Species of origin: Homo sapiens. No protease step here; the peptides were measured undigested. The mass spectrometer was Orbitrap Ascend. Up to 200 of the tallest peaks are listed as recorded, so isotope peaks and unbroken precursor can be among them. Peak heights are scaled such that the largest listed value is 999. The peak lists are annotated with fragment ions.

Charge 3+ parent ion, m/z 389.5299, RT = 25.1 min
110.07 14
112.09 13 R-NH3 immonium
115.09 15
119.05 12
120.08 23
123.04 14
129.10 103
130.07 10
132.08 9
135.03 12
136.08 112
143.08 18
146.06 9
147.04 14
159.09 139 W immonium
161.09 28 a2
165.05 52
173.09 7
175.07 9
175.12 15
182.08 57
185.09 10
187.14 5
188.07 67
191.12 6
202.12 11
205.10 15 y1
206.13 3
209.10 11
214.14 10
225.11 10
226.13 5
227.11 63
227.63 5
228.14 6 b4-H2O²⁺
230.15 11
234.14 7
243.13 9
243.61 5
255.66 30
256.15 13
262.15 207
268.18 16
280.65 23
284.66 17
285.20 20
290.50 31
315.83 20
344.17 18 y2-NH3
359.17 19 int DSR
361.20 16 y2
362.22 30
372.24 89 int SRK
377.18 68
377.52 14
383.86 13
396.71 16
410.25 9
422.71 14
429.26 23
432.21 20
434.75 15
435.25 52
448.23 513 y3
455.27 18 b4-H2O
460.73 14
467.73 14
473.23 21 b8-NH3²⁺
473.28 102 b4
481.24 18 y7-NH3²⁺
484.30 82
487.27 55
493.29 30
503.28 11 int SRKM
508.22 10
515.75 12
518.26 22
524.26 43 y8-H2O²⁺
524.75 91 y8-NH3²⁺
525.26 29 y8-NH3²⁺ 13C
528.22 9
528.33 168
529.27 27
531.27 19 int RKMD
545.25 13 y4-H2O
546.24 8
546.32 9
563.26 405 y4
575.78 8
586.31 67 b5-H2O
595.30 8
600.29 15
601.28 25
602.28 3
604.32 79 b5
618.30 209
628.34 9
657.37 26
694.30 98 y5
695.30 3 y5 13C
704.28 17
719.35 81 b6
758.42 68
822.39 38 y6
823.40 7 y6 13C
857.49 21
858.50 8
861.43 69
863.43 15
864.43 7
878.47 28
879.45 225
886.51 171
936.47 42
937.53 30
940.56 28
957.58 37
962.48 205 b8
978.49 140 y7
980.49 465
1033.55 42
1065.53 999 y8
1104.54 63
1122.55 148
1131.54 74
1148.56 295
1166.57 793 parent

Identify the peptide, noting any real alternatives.
TSRKMDSRW
Assignment confidence: confident

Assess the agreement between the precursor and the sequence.
The m/z should be 389.5294 in theory, so the error is +1.4 ppm.

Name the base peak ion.
m/z 1065.53 is labelled y8, which refers to the last 8 residues (SRKMDSRW), charge 1+.

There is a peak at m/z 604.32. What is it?
The ion at m/z 604.32 is b5, corresponding to the first 5 residues (TSRKM), charge 1+.